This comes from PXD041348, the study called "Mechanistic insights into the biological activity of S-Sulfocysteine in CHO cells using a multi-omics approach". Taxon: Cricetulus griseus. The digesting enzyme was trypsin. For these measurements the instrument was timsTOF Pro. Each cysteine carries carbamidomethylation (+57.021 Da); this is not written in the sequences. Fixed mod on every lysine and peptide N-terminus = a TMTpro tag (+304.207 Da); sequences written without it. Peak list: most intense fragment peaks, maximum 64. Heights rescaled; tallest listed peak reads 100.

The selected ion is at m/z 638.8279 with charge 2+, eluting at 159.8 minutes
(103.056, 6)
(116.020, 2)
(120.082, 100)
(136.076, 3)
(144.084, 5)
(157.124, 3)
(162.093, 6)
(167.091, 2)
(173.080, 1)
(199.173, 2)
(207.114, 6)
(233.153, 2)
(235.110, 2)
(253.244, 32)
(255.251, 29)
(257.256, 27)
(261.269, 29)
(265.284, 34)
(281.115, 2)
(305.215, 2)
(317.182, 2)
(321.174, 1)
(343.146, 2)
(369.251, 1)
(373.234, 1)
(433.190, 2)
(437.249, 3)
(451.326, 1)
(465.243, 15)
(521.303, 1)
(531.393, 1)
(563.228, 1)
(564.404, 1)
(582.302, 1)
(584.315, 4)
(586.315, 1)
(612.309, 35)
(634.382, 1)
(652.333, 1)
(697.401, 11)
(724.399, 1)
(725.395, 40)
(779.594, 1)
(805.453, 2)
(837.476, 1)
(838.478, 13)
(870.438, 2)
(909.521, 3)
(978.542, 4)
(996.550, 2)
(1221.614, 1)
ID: CFLLASFD
Assignment confidence: near certain
Modified residues: only the fixed ones
Precursor mass error: -6.4 ppm
Intensity explained: 52%
Measured neutral mass: 1275.641 Da
Cleavage: one end was not made by the enzyme
Order not fixed by the main ion series: F7-D8
Labelled peaks:
y2+ 281.12
b1+ 465.24
b2+ 612.31
b3+ 725.40
b4+ 838.48
b5+ 909.52
b6+ 996.55
b6-H2O+ 978.54
a1+ 437.25
a2+ 584.32
a3+ 697.40
F immonium 120.08
intact tag 305.22